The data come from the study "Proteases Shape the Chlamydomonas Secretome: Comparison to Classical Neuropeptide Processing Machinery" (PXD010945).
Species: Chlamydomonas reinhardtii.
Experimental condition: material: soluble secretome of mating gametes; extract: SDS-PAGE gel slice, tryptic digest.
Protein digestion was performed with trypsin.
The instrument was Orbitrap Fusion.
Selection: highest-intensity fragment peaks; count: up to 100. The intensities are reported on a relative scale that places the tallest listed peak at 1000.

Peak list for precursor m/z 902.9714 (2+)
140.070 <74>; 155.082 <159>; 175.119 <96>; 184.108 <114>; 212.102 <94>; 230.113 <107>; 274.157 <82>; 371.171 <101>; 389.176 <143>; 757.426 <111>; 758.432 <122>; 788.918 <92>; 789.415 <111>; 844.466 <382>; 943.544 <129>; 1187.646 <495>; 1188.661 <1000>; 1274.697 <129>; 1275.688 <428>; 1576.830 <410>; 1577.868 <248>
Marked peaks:
m/z 175.12: y1
m/z 212.10: b2-H2O
m/z 230.11: b2
m/z 757.43: y6
m/z 844.47: y7
m/z 943.54: y8
m/z 1187.65: y10
m/z 1274.70: y11
Matches:
1. QTPGFSPFVSPSLWVR (confidence 0.90)
Formula: C86H125N21O22
Calculated monoisotopic mass: 1803.9308 Da
Mass error: -1.4 ppm
Matched intensity: 33%
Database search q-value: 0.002
Source protein: Uncharacterized protein (CHLRE_02g095600v5, A0A2K3E1Z9)
Order not fixed by the main ion series: Q1-T2, P3-F5, P7-F8, P11-V15